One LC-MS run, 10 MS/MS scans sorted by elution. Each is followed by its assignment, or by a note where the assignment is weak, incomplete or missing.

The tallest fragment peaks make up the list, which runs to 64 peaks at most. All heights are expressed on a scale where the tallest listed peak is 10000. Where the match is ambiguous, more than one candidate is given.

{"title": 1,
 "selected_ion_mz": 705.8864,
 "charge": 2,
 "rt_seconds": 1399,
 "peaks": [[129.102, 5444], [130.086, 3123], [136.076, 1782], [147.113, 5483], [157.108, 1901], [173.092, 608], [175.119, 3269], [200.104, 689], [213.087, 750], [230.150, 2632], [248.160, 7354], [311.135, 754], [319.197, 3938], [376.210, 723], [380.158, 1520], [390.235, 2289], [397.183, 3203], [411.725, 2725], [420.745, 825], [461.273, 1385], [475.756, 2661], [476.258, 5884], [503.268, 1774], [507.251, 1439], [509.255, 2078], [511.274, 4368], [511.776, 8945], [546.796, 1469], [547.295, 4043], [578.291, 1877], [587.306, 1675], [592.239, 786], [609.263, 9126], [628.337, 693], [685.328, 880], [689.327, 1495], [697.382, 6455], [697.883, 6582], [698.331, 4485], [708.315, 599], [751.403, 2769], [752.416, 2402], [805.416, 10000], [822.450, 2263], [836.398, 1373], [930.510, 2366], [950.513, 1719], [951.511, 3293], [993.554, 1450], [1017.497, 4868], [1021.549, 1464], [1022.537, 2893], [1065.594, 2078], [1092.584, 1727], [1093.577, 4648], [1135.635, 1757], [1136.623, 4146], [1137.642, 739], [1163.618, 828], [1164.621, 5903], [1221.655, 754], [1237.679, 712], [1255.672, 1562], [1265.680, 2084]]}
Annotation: none
Proposed sequence: no reliable match
Precursor neutral mass: 1409.758 Da

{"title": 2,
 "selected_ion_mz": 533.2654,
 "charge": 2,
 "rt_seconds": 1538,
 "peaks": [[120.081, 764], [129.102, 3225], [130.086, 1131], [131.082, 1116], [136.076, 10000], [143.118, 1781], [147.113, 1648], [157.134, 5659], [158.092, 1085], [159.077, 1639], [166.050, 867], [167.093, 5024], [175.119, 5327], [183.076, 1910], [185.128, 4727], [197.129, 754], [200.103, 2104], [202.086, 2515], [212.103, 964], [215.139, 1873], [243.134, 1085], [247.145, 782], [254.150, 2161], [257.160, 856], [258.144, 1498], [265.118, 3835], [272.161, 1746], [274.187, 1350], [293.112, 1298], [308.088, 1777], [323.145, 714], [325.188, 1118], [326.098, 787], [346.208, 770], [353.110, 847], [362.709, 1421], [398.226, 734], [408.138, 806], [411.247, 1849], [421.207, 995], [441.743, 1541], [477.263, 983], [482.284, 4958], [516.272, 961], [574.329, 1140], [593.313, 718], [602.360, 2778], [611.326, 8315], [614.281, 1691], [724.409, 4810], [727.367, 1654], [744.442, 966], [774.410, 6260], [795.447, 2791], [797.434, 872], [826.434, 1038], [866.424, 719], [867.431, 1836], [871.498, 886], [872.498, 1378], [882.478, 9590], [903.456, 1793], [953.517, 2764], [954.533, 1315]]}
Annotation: 129.102 y(1)-H2O | 130.086 y(1)-NH3 | 136.076 imm Y | 147.113 y(1) | 183.076 b(2)-NH3 | 200.103 b(2) | 257.160 y(2)-H2O | 258.144 y(2)-NH3 | 346.208 y(3) | 866.424 y(7)
Proposed sequence: AQYEDIAQK [60%]
Precursor neutral mass: 1064.516 Da
Likely interfering peptide: LASALEAHVR, 2+, precursor 533.80. Ions: 175.119 y(1) | 185.128 b(2) | 272.161 b(3) | 274.187 y(2) | 411.247 y(3) | 482.284 y(4) | 611.326 y(5) | 724.409 y(6) | 795.447 y(7) | 882.478 y(8) | 953.517 y(9)

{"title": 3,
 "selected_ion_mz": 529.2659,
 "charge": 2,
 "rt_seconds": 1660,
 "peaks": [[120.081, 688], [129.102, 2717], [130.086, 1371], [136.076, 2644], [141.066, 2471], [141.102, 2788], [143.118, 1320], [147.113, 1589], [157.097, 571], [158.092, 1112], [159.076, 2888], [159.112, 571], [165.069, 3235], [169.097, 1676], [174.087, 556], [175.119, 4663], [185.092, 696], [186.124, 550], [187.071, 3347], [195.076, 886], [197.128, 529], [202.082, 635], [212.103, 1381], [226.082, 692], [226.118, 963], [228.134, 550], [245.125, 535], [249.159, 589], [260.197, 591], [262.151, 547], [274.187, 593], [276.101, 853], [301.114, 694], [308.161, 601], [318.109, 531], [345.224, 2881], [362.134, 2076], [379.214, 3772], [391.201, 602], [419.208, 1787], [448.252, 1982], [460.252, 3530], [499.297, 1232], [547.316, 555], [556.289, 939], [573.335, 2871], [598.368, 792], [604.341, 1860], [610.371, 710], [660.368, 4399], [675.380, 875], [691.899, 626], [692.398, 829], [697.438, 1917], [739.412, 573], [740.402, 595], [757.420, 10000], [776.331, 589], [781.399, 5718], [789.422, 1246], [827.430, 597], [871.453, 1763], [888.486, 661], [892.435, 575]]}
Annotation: 157.097 int(PS-CO) | 158.092 y(1)-NH3 | 159.076 a(2) | 175.119 y(1) | 185.092 int(PS) | 187.071 b(2) | 212.103 int(NP) | 274.187 y(2) | 301.114 b(3) | 345.224 y(3) | 379.214 y(7)^2 | 460.252 y(4) | 573.335 y(5) | 660.368 y(6) | 739.412 y(7)-H2O | 757.420 y(7)
Proposed sequence: GENPSIDAVR [99%]
Mass error: -2.6 ppm | Intensity explained: 43% | Bonds covered: 8 of 9 | Precursor neutral mass: 1056.517 Da

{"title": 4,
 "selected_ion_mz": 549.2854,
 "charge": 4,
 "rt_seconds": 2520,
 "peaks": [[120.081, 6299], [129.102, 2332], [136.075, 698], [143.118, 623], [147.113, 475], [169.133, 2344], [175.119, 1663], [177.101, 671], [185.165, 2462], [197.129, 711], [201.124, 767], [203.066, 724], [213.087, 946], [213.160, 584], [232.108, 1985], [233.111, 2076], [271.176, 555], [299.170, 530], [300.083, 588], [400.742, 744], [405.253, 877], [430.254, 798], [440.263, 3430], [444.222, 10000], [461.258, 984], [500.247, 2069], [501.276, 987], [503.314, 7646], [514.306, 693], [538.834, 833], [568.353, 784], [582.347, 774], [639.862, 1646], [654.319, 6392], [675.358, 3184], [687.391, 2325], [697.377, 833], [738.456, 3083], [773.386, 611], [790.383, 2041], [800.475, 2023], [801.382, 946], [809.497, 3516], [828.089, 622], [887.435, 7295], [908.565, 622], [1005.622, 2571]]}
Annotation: none
Proposed sequence: unknown
Precursor neutral mass: 2193.112 Da

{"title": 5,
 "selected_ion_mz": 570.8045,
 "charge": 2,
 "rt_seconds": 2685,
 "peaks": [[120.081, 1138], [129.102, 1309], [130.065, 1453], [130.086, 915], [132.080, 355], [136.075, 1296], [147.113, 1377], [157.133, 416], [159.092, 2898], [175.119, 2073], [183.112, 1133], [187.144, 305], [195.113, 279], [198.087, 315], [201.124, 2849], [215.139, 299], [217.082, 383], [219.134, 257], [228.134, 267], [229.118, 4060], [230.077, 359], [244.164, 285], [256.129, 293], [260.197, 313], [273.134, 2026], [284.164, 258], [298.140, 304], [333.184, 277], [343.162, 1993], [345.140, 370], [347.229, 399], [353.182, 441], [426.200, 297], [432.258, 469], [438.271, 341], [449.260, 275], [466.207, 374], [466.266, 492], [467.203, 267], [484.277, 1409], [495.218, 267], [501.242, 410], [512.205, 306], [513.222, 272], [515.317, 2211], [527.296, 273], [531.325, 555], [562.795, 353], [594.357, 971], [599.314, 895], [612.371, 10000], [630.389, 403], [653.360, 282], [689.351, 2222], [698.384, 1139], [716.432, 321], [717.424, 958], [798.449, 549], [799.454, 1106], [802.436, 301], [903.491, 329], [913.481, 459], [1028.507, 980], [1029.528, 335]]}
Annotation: 129.102 y(1)-H2O | 130.086 y(1)-NH3 | 147.113 y(1) | 159.092 imm W | 195.113 int(PP) | 201.124 a(2) | 229.118 b(2) | 230.077 int(DN) | 256.129 int(PAS) | 260.197 y(2) | 343.162 b(3) | 347.229 y(3) | 353.182 int(PPAS) | 466.266 int(PPASL) | 515.317 y(5) | 594.357 y(6)-H2O | 612.371 y(6) | 798.449 y(7)
Proposed sequence: LDNWPPASLK [99%]
Mass error: -2.7 ppm | Intensity explained: 52% | Bonds covered: 7 of 9 | Precursor neutral mass: 1139.594 Da

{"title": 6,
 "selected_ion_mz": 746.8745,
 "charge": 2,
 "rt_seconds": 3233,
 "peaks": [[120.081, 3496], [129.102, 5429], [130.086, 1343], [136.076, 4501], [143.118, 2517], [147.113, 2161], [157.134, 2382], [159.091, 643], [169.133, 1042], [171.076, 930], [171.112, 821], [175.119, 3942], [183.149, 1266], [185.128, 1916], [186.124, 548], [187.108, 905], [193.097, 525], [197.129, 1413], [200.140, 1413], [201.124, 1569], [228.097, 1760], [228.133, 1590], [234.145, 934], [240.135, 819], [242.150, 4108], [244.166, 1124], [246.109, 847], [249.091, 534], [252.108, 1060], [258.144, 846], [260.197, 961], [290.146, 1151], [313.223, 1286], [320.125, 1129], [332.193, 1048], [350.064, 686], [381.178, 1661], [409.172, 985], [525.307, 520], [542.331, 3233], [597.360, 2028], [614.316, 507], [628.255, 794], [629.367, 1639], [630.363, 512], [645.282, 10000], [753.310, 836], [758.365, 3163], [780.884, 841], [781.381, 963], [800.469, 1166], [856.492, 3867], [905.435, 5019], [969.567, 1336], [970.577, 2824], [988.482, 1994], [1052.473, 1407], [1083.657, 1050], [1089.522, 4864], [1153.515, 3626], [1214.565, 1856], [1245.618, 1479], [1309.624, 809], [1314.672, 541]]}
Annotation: none
Proposed sequence: no peptide assigned
Precursor neutral mass: 1491.734 Da

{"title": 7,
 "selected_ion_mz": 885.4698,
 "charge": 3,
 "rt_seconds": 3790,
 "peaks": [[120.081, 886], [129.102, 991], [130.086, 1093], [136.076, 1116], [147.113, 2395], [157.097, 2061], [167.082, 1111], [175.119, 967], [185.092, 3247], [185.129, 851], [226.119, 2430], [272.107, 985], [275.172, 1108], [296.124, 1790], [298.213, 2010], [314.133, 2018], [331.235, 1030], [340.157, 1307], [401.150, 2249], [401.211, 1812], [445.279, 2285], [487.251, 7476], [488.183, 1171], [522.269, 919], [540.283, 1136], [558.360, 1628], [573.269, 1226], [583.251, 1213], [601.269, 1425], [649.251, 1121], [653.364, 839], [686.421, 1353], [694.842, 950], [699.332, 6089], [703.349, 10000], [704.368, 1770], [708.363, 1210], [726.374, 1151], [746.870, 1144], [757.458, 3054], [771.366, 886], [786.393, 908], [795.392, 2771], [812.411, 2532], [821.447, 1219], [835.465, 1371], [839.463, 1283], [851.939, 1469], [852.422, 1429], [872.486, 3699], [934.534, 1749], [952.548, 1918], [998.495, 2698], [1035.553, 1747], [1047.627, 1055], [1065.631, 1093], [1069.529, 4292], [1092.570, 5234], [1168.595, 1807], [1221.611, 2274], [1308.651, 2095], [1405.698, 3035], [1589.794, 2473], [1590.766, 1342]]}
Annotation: 129.102 y(1)-H2O | 130.086 y(1)-NH3 | 136.076 imm Y | 147.113 y(1) | 157.097 int(PS-CO) | 167.082 int(PS-H2O) | 185.092 int(PS) | 185.129 int(AI) | 226.119 int(PQ) | 296.124 int(PSE-H2O) | 314.133 int(PSE) | 331.235 y(3) | 445.279 y(4) | 558.360 y(5) | 649.251 int(PSEGYD) | 686.421 y(6) | 694.842 y(13)-NH3^2 | 703.349 y(13)^2 | 708.363 b(8)-H2O | 726.374 b(8) | 746.870 y(14)^2 | 757.458 y(7) | 786.393 y(15)-H2O^2 | 795.392 y(15)^2 | 821.447 b(9)-H2O | 839.463 b(9) | 851.939 y(16)^2 | 872.486 y(8) | 934.534 b(10)-H2O | 952.548 b(10) | 1035.553 y(9) | 1047.627 b(11)-H2O | 1065.631 b(11) | 1092.570 y(10) | 1221.611 y(11) | 1308.651 y(12) | 1405.698 y(13) | 1589.794 y(15)
Proposed sequence: VSLGGPQSILLPSPSEGYDAQLNAIK [99%]
Mass error: -3.3 ppm | Intensity explained: 61% | Bonds covered: 17 of 25 | Precursor neutral mass: 2653.388 Da

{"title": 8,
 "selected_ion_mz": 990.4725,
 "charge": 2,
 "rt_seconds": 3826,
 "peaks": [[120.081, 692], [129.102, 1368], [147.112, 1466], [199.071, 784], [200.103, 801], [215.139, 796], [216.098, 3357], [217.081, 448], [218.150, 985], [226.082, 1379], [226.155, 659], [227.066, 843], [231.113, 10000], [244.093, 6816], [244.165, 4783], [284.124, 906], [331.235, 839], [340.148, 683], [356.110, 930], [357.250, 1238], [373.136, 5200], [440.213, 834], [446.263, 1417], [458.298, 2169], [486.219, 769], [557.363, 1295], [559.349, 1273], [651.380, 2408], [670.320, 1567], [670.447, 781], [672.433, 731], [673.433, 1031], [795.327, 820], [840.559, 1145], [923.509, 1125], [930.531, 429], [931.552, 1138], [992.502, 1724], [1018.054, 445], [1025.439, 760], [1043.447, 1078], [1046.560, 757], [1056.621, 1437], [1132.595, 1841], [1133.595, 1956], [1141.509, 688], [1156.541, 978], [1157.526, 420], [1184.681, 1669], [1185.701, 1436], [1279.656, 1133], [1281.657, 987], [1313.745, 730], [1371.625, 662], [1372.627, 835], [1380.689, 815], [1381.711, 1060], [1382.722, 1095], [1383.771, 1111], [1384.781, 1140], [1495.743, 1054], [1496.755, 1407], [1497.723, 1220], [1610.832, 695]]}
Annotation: 120.081 imm F | 129.102 y(1)-H2O | 147.112 y(1) | 218.150 y(2) | 331.235 y(3) | 440.213 b(4)-H2O | 446.263 y(4) | 559.349 y(5) | 672.433 y(6)
Proposed sequence: QESLEDFSDQEILDLAK [90%]
Mass error: -3.4 ppm | Intensity explained: 10% | Bonds covered: 6 of 16 | Precursor neutral mass: 1978.930 Da

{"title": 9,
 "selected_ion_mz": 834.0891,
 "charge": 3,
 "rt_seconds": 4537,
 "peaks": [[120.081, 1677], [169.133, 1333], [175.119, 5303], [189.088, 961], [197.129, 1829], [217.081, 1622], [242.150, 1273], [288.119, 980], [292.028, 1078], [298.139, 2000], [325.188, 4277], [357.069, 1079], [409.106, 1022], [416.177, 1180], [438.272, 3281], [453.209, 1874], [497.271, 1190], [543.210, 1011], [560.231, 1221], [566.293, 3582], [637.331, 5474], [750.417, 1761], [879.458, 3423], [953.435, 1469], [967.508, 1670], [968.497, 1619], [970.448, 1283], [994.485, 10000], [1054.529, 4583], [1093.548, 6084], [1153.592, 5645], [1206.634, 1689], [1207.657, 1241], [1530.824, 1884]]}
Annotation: 169.133 int(PV-CO) | 175.119 y(1) | 189.088 a(2) | 197.129 int(PV) | 217.081 b(2) | 242.150 int(QL) | 288.119 b(3) | 298.139 int(PEA) | 325.188 int(PVQ) | 438.272 int(LPVQ) | 453.209 y(3) | 543.210 b(6)-NH3 | 560.231 b(6) | 566.293 y(4) | 637.331 y(5) | 750.417 y(6) | 879.458 y(7) | 970.448 b(10) | 994.485 y(8) | 1093.548 y(9) | 1206.634 y(10) | 1530.824 y(13)
Proposed sequence: SEASANPEALPVQLVDELALYDR [99%]
Mass error: -1.5 ppm | Intensity explained: 73% | Bonds covered: 13 of 22 | Precursor neutral mass: 2499.245 Da

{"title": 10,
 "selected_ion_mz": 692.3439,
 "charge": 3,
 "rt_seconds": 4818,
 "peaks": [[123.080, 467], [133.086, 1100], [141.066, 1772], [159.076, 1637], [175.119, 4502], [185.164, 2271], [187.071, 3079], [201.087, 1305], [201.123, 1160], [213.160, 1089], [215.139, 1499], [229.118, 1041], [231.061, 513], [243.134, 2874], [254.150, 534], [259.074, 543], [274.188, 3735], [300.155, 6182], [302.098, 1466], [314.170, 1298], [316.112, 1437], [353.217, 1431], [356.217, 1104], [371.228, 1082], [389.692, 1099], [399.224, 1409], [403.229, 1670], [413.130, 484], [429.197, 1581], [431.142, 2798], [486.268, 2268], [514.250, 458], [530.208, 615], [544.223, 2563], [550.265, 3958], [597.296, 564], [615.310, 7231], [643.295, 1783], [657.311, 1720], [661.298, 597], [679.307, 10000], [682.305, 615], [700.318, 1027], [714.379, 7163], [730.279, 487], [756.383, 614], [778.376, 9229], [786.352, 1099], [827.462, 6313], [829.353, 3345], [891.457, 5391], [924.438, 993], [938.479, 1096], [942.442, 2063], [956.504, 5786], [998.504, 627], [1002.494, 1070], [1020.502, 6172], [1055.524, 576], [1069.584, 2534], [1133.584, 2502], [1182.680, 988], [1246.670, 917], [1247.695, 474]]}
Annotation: 159.076 a(2) | 175.119 y(1) | 185.164 int(LV-CO) | 187.071 b(2) | 201.087 int(AE) | 201.123 int(DL-CO) | 213.160 int(LV) | 215.139 int(EL-CO) | 229.118 int(DL) | 231.061 int(DD) | 243.134 int(EL) | 274.188 y(2) | 300.155 b(3) | 302.098 int(DDA) | 314.170 int(AEL) | 316.112 int(DAE) | 356.217 int(ELL) | 371.228 a(4) | 389.692 y(6)^2 | 399.224 b(4) | 403.229 y(3) | 429.197 int(DAEL) | 431.142 int(DDAE) | 486.268 y(4)-CH4SO | 514.250 b(5) | 550.265 y(4) | 615.310 y(5)-CH4SO | 661.298 y(5)-H2O | 679.307 y(5) | 682.305 b(7)-H2O | 700.318 b(7) | 714.379 y(6)-CH4SO | 778.376 y(6) | 827.462 y(7)-CH4SO | 829.353 b(8) | 891.457 y(7) | 924.438 b(9)-H2O | 942.442 b(9) | 956.504 y(8)-CH4SO | 1002.494 y(17)^2 | 1020.502 y(8) | 1055.524 b(10) | 1069.584 y(9)-CH4SO | 1133.584 y(9) | 1182.680 y(10)-CH4SO | 1246.670 y(10)
Proposed sequence: ADLVDDAELLELVEM[Oxidation]EVR [99%]
Mass error: -2.0 ppm | Intensity explained: 88% | Bonds covered: 16 of 17 | Precursor neutral mass: 2074.010 Da

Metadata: The protease here was trypsin. Data were collected with HCD fragmentation on Q Exactive Plus.